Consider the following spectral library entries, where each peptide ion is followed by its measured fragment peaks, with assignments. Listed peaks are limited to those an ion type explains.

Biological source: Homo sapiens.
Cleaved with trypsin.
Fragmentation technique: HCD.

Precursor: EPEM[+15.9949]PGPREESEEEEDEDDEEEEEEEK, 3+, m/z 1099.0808
102.0554 490 a1
129.1025 120 y1-H2O
130.0865 82 y1-NH3
147.1130 133 y1
199.0716 79 internal ES-H2O
199.1080 86 a2
209.0923 212 b2-H2O
217.0821 148 internal ES
227.0665 78 internal ED-H2O
227.1028 82 b2
231.0978 76 internal EE-CO
241.0821 359 internal EE-H2O
245.0771 220 internal ED
258.1450 152 y2-H2O
259.0751 125 internal EM[+15.9949]-H2O
259.0926 373 internal EE
276.1557 180 y2
277.0855 347 internal EM[+15.9949]
338.1348 999 b3-H2O
356.1092 137 internal EED-H2O
360.1045 100 internal DED
370.1248 168 internal EEE-H2O
374.1197 96 internal EED
387.1878 188 y3-H2O
388.1353 134 internal EEE
405.1985 168 y3
485.1705 475 b4-H2O
516.2309 104 y4-H2O
534.2411 285 y4
645.2743 72 y5-H2O
663.2841 246 y5
666.3223 94 internal PGPREE
774.3162 74 y6-H2O
792.3270 256 y6
903.3600 99 y7-H2O
921.3696 251 y7
1032.4008 99 y8-H2O
1050.4116 202 y8
1150.4852 175 b10-H2O
1165.4387 229 y9
1237.5166 111 b11-H2O
1280.4663 378 y10
1366.5579 187 b12-H2O
1388.5261 131 y23-NH3++
1391.4987 78 y11-H2O
1397.0314 144 y23++
1397.5316 338 y23++ isotope
1409.5100 143 y11
1495.6044 123 b13-H2O
1524.5353 209 y12
Conf.: very strong, 99%